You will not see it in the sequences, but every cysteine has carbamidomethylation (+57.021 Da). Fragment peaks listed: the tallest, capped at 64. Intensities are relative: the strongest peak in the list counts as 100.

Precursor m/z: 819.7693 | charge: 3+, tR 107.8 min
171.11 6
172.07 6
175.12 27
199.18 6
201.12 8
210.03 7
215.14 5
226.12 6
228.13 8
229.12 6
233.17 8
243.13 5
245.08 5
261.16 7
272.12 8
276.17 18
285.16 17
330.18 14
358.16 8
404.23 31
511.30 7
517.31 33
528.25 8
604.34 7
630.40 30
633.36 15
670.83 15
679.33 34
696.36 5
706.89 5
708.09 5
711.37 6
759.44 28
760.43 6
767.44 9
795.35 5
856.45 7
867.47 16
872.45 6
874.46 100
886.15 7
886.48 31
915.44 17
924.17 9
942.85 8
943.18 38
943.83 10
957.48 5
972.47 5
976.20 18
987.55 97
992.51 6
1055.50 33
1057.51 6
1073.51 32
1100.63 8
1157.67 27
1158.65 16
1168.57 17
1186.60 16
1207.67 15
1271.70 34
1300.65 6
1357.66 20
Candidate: LFIHSMGEGTINGLLDELLQTR
Conf.: 90%
Chemical formula: C108H177N29O34S
Theoretical neutral mass: 2456.2733 Da
Error: +5.2 ppm
Explained intensity: 69%
Organism: Homo sapiens
Matched peaks:
171.11 6 GL internal
172.07 6 NG internal
175.12 27 y1
199.18 6 unassigned
201.12 8 LD-CO internal
210.03 7 unassigned
215.14 5 TI internal
226.12 6 unassigned
228.13 8 IN internal
229.12 6 LD internal
233.17 8 a2
243.13 5 EL internal
245.08 5 DE internal
261.16 7 b2
272.12 8 unassigned
276.17 18 y2
285.16 17 ING internal
330.18 14 unassigned
358.16 8 LDE internal
404.23 31 y3
511.30 7 b4
517.31 33 y4
528.25 8 b10-H2O^2
604.34 7 unassigned
630.40 30 y5
633.36 15 unassigned
670.83 15 b13-NH3^2
679.33 34 b13^2
696.36 5 unassigned
706.89 5 unassigned
708.09 5 unassigned
711.37 6 b6-H2O
759.44 28 y6
760.43 6 unassigned
767.44 9 unassigned
795.35 5 unassigned
856.45 7 y7-H2O
867.47 16 unassigned
872.45 6 unassigned
874.46 100 y7
886.15 7 unassigned
886.48 31 unassigned
915.44 17 b8
924.17 9 unassigned
942.85 8 unassigned
943.18 38 unassigned
943.83 10 unassigned
957.48 5 unassigned
972.47 5 b9
976.20 18 unassigned
987.55 97 y8
992.51 6 unassigned
1055.50 33 b10-H2O
1057.51 6 unassigned
1073.51 32 b10
1100.63 8 y9
1157.67 27 unassigned
1158.65 16 unassigned
1168.57 17 b11-H2O
1186.60 16 b11
1207.67 15 unassigned
1271.70 34 y11
1300.65 6 b12
1357.66 20 b13

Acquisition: Sample organism: Homo sapiens. The sample: material: lung tissue; clinical group: lung adenocarcinoma tumor; method: nanoLC-MS/MS, Q Exactive Plus, data-dependent, label-free. Proteolysis was carried out with trypsin. How were the ions fragmented? By HCD.